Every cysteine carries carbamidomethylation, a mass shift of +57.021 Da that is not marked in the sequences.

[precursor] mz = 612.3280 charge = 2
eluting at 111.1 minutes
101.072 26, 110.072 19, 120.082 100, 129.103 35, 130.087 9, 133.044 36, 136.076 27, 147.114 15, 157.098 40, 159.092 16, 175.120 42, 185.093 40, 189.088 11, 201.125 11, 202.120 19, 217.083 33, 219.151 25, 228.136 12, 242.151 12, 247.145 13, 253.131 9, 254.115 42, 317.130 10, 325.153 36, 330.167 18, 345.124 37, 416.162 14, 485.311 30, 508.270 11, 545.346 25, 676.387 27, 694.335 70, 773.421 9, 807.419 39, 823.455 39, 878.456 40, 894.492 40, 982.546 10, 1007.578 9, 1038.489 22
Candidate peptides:
1. TDIAFMGTLVR (firm)
Monoisotopic mass: 1222.6380 Da
Backbone bonds with an ion: 6 of 10
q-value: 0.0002
Neutral mass: 1222.641 Da
Marked peaks: 120.082 [imm F], 175.120 [y(1)], 189.088 [a(2)], 217.083 [b(2)], 330.167 [b(3)], 545.346 [y(5)], 676.387 [y(6)], 823.455 [y(7)], 894.492 [y(8)], 1007.578 [y(9)]

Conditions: Species of origin: Candida albicans. Sample conditions: material: isolated mitochondria; extract: FASP trypsin digest. Enzymatic digestion was performed using trypsin. Instrument and fragmentation method: LTQ Orbitrap Elite, HCD.